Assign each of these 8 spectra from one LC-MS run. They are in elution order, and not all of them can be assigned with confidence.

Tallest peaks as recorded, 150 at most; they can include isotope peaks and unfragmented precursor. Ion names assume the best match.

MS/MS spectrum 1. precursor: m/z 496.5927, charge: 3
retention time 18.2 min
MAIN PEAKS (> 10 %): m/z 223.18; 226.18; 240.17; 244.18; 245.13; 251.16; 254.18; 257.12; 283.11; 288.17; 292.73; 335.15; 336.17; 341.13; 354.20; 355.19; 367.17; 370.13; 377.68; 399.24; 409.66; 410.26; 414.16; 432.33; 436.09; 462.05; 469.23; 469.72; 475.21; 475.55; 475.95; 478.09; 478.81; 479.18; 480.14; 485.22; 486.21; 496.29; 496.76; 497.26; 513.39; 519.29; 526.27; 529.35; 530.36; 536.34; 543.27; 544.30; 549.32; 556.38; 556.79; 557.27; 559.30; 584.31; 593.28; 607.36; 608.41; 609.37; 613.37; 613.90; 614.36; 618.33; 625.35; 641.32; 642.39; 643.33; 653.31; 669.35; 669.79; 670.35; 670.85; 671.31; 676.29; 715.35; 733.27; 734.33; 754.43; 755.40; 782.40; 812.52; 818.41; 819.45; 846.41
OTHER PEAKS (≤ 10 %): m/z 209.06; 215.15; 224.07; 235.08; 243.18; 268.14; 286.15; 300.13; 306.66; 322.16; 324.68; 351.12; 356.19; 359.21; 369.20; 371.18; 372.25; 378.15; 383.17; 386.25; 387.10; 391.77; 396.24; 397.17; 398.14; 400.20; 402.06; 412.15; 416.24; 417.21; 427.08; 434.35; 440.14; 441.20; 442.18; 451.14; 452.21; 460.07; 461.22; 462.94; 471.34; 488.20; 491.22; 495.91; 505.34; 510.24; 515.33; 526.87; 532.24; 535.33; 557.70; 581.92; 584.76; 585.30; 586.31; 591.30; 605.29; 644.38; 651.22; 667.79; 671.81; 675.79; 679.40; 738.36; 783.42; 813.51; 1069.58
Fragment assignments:
244.18 y2
372.25 y3
486.21 y4
543.27 y5
642.39 y6
812.52 y8
584.76 y11²⁺
613.37 y12²⁺
670.85 y13²⁺
676.29 b6
733.27 b7
367.17 b7²⁺
846.41 b8
226.18 y2-H2O
354.20 y3-H2O
355.19 y3-NH3
526.27 y5-NH3
625.35 y6-NH3
235.08 a2
356.19 y3-NH3 iso1
544.30 y5 iso1
643.33 y6 iso1
734.33 b7 iso1
813.51 y8 iso1
Candidate: M(ox)N(deam)GRTVGIVGNQPK (more likely than not); else M(ox)NGR(cit)TVGIVGNQPK (less likely)
Same sequence; the site is what is uncertain.

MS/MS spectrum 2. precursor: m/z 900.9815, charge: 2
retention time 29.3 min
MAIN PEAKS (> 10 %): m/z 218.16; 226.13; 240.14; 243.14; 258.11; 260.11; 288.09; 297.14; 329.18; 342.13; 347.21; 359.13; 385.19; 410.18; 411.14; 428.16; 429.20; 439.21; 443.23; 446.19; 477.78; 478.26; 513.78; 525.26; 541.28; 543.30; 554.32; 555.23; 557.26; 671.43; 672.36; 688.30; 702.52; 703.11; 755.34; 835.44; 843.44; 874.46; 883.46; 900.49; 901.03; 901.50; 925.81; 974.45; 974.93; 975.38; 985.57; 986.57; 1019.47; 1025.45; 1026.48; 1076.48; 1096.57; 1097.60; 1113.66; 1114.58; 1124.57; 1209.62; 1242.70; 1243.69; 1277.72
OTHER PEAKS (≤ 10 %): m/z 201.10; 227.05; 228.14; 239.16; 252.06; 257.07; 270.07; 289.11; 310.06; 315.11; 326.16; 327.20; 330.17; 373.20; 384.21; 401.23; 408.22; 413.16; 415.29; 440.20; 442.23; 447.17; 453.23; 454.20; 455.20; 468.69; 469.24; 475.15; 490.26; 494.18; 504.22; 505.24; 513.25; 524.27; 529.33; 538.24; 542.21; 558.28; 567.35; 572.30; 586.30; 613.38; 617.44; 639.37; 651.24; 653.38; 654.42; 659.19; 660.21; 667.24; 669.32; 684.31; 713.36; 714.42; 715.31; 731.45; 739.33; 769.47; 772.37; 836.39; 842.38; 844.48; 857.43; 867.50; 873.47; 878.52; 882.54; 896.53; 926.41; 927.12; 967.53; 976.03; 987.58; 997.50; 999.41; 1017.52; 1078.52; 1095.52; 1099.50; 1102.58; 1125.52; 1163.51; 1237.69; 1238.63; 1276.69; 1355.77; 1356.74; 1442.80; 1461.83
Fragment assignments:
218.16 y2
347.21 y3
671.43 y6
985.57 y10
1113.66 y11
1242.70 y12
1355.77 y13
1442.80 y14
288.09 b2
359.13 b3
688.30 b6
873.47 b8
1017.52 b10
201.10 y2-NH3
329.18 y3-H2O
653.38 y6-H2O
654.42 y6-NH3
967.53 y10-H2O
270.07 b2-H2O
342.13 b3-NH3
428.16 b4-H2O
541.28 b5-H2O
999.41 b10-H2O
1209.62 b12-H2O
260.11 a2
446.19 b4 or y4
429.20 b4-H2O iso1
672.36 y6 iso1
986.57 y10 iso1
1243.69 y12 iso1
Candidate: (fo)-MQASIEKGGSLPKVEAK (about even)

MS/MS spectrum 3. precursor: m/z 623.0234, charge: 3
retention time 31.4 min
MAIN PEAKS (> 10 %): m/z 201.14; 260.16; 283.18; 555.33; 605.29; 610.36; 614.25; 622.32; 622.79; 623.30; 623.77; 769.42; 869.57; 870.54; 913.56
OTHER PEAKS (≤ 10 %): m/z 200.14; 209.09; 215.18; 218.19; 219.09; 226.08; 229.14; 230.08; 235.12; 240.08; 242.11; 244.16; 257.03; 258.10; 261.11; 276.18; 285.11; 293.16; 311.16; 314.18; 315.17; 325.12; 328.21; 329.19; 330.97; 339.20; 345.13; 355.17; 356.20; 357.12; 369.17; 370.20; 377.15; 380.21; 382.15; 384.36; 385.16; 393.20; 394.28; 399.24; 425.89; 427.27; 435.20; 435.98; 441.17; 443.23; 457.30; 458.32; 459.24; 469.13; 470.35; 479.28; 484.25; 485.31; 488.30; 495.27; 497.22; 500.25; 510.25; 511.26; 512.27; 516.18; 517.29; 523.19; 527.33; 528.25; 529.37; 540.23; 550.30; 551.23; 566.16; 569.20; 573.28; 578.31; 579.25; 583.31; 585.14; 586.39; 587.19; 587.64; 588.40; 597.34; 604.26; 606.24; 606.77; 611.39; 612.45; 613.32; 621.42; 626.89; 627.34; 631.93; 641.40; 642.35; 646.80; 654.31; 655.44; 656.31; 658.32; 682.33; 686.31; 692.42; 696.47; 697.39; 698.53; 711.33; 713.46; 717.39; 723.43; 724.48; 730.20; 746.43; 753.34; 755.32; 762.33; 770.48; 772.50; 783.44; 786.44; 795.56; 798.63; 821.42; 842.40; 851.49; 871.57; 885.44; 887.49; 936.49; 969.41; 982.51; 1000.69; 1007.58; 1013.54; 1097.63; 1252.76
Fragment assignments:
260.16 y2
488.30 y4
772.50 y7
869.57 y8
1000.69 y9
1097.63 y10
215.18 b2
528.25 b5
641.40 b6
769.42 b8
746.43 b15²⁺
315.17 a3
770.48 b8 iso1
870.54 y8 iso1
Candidate: DVKGQIGAPMPGKVIDIK as its M+1 isotope (almost certain)

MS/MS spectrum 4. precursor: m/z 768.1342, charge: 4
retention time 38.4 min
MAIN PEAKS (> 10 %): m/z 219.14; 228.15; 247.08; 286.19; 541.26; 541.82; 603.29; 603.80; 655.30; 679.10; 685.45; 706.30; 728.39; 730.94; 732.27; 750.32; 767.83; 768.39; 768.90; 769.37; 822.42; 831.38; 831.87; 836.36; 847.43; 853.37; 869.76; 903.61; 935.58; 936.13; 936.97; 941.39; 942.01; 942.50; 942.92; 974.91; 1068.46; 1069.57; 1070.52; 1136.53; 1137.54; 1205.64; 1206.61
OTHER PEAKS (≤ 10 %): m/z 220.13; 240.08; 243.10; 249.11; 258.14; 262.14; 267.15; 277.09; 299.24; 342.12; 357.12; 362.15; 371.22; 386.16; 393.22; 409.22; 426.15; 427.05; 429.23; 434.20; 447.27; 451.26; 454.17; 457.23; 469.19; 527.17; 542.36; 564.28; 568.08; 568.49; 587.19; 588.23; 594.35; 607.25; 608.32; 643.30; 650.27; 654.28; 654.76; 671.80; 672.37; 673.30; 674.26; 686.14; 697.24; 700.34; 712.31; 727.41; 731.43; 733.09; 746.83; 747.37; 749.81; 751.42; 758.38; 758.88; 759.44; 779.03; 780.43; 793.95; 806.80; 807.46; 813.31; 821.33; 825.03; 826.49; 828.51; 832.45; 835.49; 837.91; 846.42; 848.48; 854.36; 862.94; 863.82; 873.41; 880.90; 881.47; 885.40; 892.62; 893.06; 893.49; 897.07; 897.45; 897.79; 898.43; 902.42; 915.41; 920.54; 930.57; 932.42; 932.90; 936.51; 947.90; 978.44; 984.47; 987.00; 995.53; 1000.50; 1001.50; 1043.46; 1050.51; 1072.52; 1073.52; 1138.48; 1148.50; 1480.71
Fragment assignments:
451.26 y3
564.28 y4
727.41 y5
826.49 y6
897.45 y7
1068.46 y9
1205.64 y10
603.29 y10²⁺
880.90 y15²⁺
941.39 y24³⁺
247.08 b2
362.15 b3
853.37 b7
932.42 b16²⁺
219.14 a2
1069.57 y9 iso1
1206.61 y10 iso1
Candidate: FVDTPRHVEVQVFGDHHGNAVYLFER as its M+1 isotope (almost certain)

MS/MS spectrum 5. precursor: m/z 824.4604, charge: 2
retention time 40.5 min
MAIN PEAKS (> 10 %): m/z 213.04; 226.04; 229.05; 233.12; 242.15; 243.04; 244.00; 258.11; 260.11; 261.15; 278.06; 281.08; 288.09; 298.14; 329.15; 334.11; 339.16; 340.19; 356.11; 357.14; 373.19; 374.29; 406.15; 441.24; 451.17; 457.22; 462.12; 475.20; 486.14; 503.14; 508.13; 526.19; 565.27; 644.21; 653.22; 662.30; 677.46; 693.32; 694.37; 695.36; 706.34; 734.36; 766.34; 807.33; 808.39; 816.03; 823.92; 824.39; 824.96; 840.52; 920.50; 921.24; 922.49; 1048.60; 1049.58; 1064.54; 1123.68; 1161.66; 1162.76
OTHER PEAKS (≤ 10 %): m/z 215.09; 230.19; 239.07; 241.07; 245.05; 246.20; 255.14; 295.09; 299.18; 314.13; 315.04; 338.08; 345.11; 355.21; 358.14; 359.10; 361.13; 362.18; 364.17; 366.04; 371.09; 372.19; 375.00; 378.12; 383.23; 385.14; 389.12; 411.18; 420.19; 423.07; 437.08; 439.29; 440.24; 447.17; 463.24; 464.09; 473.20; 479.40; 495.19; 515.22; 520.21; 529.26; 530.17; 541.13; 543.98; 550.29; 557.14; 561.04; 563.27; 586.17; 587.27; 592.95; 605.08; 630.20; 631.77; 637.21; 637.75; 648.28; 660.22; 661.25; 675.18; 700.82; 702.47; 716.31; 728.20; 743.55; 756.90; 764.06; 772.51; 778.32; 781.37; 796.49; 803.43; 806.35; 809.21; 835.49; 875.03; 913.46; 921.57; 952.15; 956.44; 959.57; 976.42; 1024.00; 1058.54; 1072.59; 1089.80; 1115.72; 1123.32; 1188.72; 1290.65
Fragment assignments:
288.09 y2
345.11 y3
637.21 y5
694.37 y6
807.33 y7
920.50 y8
1048.60 y9
1161.66 y10
1290.65 y11
229.05 b2
357.14 b3
486.14 b4
840.52 b7
339.16 b3-H2O
329.15 a3
358.14 b3 iso1
695.36 y6 iso1
1049.58 y9 iso1
Candidate: LDQELKLIGEYGLR as its M+1 isotope (almost certain)

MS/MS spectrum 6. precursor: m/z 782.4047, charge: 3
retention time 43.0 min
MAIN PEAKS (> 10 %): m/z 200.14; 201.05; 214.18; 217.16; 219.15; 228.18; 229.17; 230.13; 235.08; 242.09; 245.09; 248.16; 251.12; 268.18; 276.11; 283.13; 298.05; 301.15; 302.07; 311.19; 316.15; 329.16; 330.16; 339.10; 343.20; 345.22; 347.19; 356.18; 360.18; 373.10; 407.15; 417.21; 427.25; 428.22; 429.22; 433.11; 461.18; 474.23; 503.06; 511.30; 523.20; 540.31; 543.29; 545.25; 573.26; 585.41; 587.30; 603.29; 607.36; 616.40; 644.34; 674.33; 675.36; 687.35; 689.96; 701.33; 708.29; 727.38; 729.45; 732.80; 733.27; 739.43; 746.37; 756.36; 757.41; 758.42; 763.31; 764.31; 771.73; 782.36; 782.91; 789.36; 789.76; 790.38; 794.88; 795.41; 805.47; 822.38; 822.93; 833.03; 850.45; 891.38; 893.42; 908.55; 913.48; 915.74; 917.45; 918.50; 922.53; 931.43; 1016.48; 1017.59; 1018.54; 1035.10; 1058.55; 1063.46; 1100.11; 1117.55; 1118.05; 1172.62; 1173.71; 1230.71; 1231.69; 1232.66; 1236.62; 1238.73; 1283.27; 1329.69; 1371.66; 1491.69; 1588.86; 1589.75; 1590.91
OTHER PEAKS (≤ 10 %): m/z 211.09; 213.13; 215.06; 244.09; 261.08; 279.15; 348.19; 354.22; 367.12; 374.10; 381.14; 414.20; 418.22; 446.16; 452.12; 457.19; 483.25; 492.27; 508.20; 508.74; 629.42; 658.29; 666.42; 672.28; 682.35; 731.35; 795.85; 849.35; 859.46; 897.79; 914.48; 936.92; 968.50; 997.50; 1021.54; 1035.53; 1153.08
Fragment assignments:
345.22 y3
474.23 y4
603.29 y5
674.33 y6
789.36 y7
917.45 y8
1016.48 y9
1172.62 y11
1491.69 y14
746.37 y14²⁺
1588.86 y15
794.88 y15²⁺
200.14 b2
329.16 b3
428.22 b4
543.29 b5
757.41 b7
1058.55 b10
1329.69 b13
457.19 y4-NH3
311.19 b3-H2O
739.43 b7-H2O
301.15 a3
587.30 b11²⁺ or y11²⁺
644.34 b6 or y12²⁺
675.36 y6 iso1
758.42 b7 iso1
918.50 y8 iso1
1017.59 y9 iso1
1173.71 y11 iso1
1589.75 y15 iso1
Candidate: KAEVN(deam)TIPGFDGVVKDAEEAVR (highly likely)

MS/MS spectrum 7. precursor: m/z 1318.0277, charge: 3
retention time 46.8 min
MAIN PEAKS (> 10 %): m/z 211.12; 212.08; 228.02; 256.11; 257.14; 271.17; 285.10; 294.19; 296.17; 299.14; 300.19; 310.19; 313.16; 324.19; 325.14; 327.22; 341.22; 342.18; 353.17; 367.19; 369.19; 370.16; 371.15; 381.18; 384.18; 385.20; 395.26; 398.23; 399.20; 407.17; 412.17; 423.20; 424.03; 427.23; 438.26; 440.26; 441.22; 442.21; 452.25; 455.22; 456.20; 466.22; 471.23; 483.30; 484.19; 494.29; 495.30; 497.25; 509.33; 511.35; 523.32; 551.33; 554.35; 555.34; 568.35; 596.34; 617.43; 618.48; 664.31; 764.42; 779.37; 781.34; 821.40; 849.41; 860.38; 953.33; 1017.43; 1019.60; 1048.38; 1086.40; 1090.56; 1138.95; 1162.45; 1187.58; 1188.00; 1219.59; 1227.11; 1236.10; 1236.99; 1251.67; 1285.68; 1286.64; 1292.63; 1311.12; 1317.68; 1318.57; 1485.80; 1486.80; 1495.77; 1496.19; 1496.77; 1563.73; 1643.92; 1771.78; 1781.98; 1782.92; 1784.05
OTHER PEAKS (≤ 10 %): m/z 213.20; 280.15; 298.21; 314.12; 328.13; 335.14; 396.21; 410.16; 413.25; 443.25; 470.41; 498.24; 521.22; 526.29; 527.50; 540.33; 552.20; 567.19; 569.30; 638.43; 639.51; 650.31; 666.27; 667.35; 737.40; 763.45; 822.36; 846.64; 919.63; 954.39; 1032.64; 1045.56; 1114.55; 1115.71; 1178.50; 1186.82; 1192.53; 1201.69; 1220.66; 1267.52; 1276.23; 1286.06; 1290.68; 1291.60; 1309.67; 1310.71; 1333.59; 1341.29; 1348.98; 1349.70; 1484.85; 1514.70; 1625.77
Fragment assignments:
294.19 y2
407.17 y3
617.43 y5
821.40 y7
1563.73 y13
1771.78 y15
1310.71 y23²⁺
1495.77 y27²⁺
256.11 b3
369.19 b4
440.26 b5
511.35 b6
568.35 b7
667.35 b8
1333.59 b27²⁺
1484.85 b30²⁺
483.30 a6
764.42 y6 or b9
569.30 b7 iso1
822.36 y7 iso1
Candidate: AIAIAAGVPVVPGTDAPITSLHEAHEFSN(deam)TYGFPIIFK (about even)

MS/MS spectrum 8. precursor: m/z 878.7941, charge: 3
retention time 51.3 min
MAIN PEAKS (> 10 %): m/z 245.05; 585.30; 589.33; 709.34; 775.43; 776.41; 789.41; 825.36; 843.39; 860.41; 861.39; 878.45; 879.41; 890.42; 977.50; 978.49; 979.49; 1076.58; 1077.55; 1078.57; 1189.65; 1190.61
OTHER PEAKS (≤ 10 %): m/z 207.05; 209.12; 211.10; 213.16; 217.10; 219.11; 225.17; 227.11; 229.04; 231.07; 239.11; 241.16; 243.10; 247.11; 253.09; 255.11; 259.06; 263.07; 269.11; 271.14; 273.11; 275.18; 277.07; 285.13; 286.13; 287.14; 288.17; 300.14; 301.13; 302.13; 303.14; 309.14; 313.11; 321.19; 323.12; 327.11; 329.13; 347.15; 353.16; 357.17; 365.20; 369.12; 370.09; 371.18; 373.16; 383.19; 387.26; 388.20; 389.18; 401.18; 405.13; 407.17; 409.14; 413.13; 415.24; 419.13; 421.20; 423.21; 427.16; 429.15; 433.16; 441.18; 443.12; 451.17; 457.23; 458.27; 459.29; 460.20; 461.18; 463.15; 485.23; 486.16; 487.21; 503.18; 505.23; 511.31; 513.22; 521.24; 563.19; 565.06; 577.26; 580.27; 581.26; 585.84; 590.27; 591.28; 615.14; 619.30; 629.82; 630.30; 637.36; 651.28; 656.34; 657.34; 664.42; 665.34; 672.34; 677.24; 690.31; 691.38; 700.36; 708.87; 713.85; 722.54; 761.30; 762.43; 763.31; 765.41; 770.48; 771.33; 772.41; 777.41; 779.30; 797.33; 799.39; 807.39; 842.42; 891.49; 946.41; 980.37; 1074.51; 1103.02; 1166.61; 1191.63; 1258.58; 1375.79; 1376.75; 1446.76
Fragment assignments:
387.26 y3
458.27 y4
589.33 y5
775.43 y6
890.42 y7
977.50 y8
1076.58 y9
1189.65 y10
1375.79 y12
1446.76 y13
419.13 b4
677.24 b6
946.41 b8
1074.51 b9
1258.58 b11
630.30 b11²⁺
271.14 y2-NH3
286.13 b3-H2O
401.18 b4-H2O
590.27 y5 iso1
776.41 y6 iso1
891.49 y7 iso1
978.49 y8 iso1
1077.55 y9 iso1
1190.61 y10 iso1
1376.75 y12 iso1
Candidate: SSEDEELRKLASVLVSDWMAVIR as its M+1 isotope (almost certain)

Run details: In terms of species, the sample is from Homo sapiens. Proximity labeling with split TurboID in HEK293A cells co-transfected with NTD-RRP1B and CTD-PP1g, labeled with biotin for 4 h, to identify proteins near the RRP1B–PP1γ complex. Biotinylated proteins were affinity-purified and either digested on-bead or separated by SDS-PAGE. Streptavidin-agarose affinity purification of biotinylated proteins from one 15 cm dish; on-bead tryptic digestion; LC-MS/MS on LTQ Orbitrap with 45 or 60 min gradients; MaxQuant analysis. Recorded for this sample: strain: HEK293A; material: cells; genotype: co-transfected NTD-RRP1B and CTD-PP1g split TurboID; treatment: biotin labeling; time: 4 h biotin labeling; extract: streptavidin affinity purification, on-bead digestion. Protease: trypsin. The mass spectrometer used was LTQ Orbitrap, with HCD as the fragmentation method. Fragment m/z values are accurate only to about 0.5.